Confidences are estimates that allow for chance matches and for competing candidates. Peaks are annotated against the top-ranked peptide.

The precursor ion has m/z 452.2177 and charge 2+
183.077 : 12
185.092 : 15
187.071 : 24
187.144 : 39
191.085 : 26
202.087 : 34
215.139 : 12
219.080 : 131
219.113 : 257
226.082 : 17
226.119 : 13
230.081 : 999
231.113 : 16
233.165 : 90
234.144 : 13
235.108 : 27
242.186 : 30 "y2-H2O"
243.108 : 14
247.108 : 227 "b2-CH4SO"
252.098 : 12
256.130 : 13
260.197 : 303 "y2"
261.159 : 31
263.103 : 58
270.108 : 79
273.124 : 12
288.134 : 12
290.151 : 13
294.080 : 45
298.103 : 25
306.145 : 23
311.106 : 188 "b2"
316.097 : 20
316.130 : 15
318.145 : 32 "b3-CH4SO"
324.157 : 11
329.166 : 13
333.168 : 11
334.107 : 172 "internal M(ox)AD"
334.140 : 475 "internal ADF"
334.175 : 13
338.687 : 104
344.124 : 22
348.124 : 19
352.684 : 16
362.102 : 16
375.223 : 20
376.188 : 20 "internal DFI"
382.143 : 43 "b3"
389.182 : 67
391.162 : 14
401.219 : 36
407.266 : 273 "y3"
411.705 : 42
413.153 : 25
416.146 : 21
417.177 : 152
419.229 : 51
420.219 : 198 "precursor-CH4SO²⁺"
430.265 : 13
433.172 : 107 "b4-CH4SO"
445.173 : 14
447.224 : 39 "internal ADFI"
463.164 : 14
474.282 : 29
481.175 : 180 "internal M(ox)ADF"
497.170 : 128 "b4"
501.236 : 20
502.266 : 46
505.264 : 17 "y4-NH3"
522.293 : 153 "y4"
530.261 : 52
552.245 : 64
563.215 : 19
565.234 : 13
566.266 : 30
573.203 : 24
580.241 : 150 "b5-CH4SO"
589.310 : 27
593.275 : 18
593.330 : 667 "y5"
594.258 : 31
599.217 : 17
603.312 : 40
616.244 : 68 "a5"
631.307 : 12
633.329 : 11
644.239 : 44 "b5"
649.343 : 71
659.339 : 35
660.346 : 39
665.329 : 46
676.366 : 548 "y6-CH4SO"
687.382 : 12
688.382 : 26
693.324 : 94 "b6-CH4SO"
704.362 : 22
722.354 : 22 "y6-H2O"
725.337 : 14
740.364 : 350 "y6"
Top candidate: YM(ox)ADFIK
Estimated probability: 0.99
Modified residues: oxidation on M2
Formula: C42H62N8O12S
Monoisotopic mass: 902.4208 Da
Precursor error: +0.1 ppm
Intensity explained: 56%
Bonds covered: 5 of 6
Taxon: Chlorobaculum tepidum
Order taken from the database: I6-K7

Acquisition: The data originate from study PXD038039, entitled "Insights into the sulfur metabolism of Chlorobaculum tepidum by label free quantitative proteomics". Species of origin: Chlorobaculum tepidum TLS. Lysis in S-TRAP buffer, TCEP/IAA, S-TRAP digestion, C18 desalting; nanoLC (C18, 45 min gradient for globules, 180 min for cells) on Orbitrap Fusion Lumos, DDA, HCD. Conditions of this sample: material: extracellular sulfur globules; time: 20 hours post incubation. The protease used was trypsin. Fragmentation was carried out by HCD.